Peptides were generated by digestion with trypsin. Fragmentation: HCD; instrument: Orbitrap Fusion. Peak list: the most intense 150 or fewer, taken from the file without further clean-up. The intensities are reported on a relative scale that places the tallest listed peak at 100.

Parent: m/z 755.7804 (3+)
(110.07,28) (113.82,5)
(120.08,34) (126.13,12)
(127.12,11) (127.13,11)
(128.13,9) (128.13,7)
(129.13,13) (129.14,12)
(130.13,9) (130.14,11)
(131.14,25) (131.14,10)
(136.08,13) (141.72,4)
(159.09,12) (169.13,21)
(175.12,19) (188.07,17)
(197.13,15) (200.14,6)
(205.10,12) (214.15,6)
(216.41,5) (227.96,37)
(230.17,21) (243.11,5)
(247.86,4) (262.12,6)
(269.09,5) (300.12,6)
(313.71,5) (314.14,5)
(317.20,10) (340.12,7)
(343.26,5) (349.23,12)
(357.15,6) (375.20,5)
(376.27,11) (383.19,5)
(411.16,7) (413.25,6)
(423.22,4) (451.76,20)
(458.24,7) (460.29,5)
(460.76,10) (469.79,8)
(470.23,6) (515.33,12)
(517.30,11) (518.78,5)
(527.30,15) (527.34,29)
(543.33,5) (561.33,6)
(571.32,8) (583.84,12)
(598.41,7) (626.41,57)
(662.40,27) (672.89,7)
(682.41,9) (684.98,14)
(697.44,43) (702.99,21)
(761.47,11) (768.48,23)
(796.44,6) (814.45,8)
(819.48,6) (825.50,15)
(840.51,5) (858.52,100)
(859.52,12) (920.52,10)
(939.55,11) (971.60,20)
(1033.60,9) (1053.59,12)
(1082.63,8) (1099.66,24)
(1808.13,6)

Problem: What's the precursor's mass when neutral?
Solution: The value is 2264.319 Da, the product of (m/z − 1.00728) and 3.

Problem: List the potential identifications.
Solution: [TMT6plex]-SPLVAAGNNLQIPVFGGLLR, probability 0.99

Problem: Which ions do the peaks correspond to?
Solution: 858.52 (y8); 626.41 (b4); 697.44 (b5); 120.08 (imm(F)); 527.34 (b3); 662.40 (y6); 131.14 (tag reporter); 1099.66 (y10); 768.48 (b6); 169.13 (internal-PV-CO); 230.17 (cleaved tag); 971.60 (y9); 175.12 (y1); 197.13 (internal-PV); 825.50 (b7); 129.13 (tag reporter); 129.14 (tag reporter); 515.33 (y5); 126.13 (tag reporter); 859.52 (y8 M+1); 205.10 (internal-FG); 1053.59 (b9); 939.55 (b8); 127.12 (tag reporter); 130.14 (tag reporter); 127.13 (tag reporter); 761.47 (y7); 131.14 (tag reporter); 317.20 (b1); 128.13 (tag reporter); 130.13 (tag reporter); 571.32 (internal-PVFGGL); 1082.63 (y10-NH3); 128.13 (tag reporter); 458.24 (internal-PVFGG); 598.41 (a4); 357.15 (internal-AGNN); 470.23 (internal-NNLQ); 262.12 (internal-FGG); 375.20 (internal-FGGL); 314.14 (internal-AAGN); 243.11 (internal-AGN)

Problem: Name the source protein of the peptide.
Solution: BcDNA.GH07066 (mino, Q9Y137), residues 283 to 302 (shared; other genes: 1).

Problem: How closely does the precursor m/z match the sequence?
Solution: Since the calculated m/z is 755.7809, the error works out to -0.6 ppm.

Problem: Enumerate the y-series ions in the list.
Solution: y1, y5, y6, y7, y8, y9 and y10.